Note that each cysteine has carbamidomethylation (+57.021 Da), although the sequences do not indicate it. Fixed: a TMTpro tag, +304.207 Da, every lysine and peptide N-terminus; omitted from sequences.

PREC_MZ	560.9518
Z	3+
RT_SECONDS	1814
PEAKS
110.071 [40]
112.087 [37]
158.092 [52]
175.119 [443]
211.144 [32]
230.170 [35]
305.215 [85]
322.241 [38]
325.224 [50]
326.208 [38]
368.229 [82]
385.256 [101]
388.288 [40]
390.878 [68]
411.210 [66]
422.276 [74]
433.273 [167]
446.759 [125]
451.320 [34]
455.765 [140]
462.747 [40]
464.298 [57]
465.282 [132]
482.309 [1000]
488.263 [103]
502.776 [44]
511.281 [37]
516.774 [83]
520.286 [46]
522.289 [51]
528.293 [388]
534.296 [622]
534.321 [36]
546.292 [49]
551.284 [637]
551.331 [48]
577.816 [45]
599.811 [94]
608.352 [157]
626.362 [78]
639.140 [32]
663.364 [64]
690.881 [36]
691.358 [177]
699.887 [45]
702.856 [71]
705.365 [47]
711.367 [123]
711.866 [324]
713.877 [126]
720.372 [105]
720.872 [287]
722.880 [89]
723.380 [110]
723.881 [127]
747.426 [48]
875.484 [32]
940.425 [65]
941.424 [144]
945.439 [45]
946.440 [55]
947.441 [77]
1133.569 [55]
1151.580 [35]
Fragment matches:
175.119 → y1+
385.256 → y3+
482.309 → y4+
433.273 → b1+
691.358 → b3+
488.263 → b5++
516.774 → b6++
158.092 → y1-NH3+
368.229 → y3-NH3+
464.298 → y4-H2O+
465.282 → y4-NH3+
551.331 → y5-H3PO4+
608.352 → y6-H3PO4+
446.759 → y8-H3PO4++
511.281 → y9-H3PO4++
551.284 → b7-H3PO4++
599.811 → b8-H3PO4++
534.321 → a2+
663.364 → a3+
528.293 → prec-H3PO4+++
211.144 → internal-PL
112.087 → immonium R-NH3
305.215 → whole tag
Putative peptide: QEEQRGS(ph)PPLR
P(correct): 99%
PTMs: phosphorylation on S7
Elemental formula: C61[13C]7H115N20[15N]2O25P
Theoretical neutral mass: 1679.8317 Da
Mass error: +1.1 ppm
Explained intensity: 53%
Cleavages seen: 7 of 10
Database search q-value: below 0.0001
Protein's organism: Homo sapiens
Neutral mass: 1679.834 Da

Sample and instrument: The specimen is from Homo sapiens. Digest: trypsin. Instrument: Orbitrap Fusion Lumos, HCD.